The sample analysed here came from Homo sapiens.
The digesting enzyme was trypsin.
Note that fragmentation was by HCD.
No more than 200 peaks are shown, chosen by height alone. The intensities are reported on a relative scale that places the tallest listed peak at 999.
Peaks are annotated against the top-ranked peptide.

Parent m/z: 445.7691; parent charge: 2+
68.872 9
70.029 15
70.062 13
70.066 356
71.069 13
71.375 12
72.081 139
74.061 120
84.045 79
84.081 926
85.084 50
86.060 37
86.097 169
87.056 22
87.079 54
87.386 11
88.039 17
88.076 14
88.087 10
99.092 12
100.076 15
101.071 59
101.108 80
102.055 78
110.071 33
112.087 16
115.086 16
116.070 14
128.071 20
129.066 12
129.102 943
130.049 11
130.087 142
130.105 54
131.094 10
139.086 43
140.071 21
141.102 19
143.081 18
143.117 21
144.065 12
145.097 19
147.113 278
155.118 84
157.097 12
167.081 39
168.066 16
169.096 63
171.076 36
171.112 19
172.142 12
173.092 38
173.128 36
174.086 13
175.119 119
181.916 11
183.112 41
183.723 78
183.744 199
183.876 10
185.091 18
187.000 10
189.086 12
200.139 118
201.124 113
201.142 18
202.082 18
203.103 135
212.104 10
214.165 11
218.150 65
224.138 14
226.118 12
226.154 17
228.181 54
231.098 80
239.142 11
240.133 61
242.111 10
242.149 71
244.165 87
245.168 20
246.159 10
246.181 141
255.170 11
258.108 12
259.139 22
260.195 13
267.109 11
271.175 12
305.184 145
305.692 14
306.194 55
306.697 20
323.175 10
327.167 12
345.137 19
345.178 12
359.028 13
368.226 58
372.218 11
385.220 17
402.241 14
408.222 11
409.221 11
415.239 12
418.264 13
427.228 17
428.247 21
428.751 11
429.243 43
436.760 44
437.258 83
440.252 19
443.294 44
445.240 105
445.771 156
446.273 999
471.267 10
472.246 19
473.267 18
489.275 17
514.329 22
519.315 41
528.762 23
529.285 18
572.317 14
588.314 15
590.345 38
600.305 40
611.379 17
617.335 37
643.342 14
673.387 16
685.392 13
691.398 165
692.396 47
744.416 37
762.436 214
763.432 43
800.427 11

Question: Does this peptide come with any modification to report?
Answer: No, there is none to report.

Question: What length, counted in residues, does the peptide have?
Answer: The peptide is 9 residues long.

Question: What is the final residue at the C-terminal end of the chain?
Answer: It is lysine (K).

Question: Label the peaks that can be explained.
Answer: 129.102 -> y1-H2O+, 84.081 -> immonium K-NH3, 147.113 -> y1+, 762.436 -> y8+, 86.097 -> immonium L/I, 691.398 -> y7+, 445.771 -> p++, 305.184 -> y3+, 130.087 -> y1-NH3+, 74.061 -> immonium T, 200.139 -> b2+, 201.124 -> y2-NH3+, 437.258 -> p-NH3++, 101.108 -> a1+, 218.150 -> y2+, 130.105 -> y1-H2O+ iso1, 85.084 -> immonium K-NH3 iso1, 692.396 -> y7+ iso1, 436.760 -> p-H2O++, 519.315 -> y5+, 183.112 -> b2-NH3+, 590.345 -> y6+, 744.416 -> b8+, 201.142 -> b2+ iso1, 473.267 -> b5+, 673.387 -> b7+, 418.264 -> y4+, 345.178 -> internal ATAT, 172.142 -> a2+, 372.218 -> b4+

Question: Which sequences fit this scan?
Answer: KATATISAK
Confidence: 0.99